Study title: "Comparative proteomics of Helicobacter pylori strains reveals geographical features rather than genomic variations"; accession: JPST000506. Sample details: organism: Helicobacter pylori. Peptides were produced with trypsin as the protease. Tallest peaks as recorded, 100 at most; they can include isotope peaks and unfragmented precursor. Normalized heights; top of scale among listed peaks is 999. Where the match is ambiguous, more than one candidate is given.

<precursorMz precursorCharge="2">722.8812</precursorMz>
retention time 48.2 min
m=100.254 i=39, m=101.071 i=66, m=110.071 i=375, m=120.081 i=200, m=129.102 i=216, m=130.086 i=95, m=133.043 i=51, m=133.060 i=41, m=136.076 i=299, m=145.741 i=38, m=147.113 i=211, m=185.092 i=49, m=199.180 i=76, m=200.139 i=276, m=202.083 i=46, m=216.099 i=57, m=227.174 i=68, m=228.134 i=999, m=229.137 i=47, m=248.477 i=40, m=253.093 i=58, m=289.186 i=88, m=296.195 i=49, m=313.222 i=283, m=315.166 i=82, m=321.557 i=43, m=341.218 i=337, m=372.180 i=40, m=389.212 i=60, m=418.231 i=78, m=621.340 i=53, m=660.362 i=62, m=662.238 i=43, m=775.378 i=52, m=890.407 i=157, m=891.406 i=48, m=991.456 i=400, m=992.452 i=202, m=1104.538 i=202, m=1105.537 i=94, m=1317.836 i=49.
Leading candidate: GGIILTN(+0.98)DEEIAAK - 0.50; alternatively GGLILTN(+0.98)DEEIAAK - 0.50
Observed mass: 1443.748 Da
Peak annotations for the first candidate:
129.102 y1-H2O
130.086 y1-NH3
147.113 y1
199.180 int II-CO
200.139 a3
227.174 int II
228.134 b3
229.137 b3 isotope
289.186 y3
313.222 a4
341.218 b4
660.362 y6
775.378 y7
890.407 y8
891.406 y8 isotope
991.456 y9
992.452 y9 isotope
1104.538 y10
1105.537 y10 isotope